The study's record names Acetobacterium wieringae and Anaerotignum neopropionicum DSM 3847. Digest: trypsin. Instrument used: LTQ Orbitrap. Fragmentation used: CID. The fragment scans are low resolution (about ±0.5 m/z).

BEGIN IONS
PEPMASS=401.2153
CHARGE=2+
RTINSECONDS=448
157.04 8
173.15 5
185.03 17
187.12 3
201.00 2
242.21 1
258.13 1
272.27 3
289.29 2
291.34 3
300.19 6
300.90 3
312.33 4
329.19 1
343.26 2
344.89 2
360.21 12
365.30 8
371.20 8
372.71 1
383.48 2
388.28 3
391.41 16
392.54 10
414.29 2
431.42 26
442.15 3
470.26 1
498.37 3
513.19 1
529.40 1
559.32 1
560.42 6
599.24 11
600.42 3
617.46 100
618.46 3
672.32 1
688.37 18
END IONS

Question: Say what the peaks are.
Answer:
- y6, 617.46
- y4, 431.42
- y7, 688.37
- b2, 185.03
- y3, 360.21
- y6-H2O or a7, 599.24
- b4, 371.20
- y5, 560.42
- y6 isotope, 618.46
- b5, 442.15
- y2, 289.29
- y7++, 344.89

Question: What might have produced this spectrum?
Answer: IAGEAANR
Confidence in the match: 99%
Other candidates: none found